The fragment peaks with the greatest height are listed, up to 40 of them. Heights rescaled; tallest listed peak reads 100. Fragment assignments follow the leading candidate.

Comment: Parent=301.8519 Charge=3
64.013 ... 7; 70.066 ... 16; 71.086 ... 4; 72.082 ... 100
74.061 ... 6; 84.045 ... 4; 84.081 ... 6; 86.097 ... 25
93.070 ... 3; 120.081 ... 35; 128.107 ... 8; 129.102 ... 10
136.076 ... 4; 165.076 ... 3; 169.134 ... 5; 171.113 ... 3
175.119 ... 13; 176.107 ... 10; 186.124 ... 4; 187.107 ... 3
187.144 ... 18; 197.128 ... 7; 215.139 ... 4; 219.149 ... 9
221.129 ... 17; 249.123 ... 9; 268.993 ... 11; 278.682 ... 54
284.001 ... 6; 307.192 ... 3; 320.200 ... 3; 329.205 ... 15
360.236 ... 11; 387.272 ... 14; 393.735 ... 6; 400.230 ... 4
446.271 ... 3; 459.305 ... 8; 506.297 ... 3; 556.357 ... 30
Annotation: 72.082 is immonium V | 278.682 is y5++ | 120.081 is immonium F | 556.357 is y5+ | 221.129 is internal FT-CO | 70.066 is immonium P | 329.205 is y6++ | 175.119 is y1+ | 360.236 is y3+ | 249.123 is internal FT | 219.149 is a2+ | 459.305 is y4+ | 197.128 is internal PV | 84.081 is immonium K-NH3 | 393.735 is y7-H2O++ | 74.061 is immonium T | 169.134 is internal PV-CO | 186.124 is y5+++ | 320.200 is a3+
Call: VFTPVGKR 99%
Mods: none
Chemical formula: C42H70N12O10
Calculated monoisotopic mass: 902.5338 Da
Error: +0.1 ppm
Intensity explained: 70%
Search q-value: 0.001
Stretches of unproven order: V1-F2, G6-K7

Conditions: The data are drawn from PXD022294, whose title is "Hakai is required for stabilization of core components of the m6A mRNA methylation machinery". The sample under study is from Drosophila melanogaster. The study asks how the E3 ubiquitin ligase Hakai contributes to the m6A mRNA methyltransferase complex in Drosophila S2R+ cells. Proteome analyses compared Hakai-depleted cells with lacZ dsRNA control cells using SILAC forward and reverse label swaps, and label-free proteomes were acquired for control knockdowns. The sample: strain: S2R+; material: cells; genotype: control knockdown (lacZ dsRNA). Peptides were generated by digestion with trypsin. Data were collected with HCD fragmentation on Q Exactive Plus.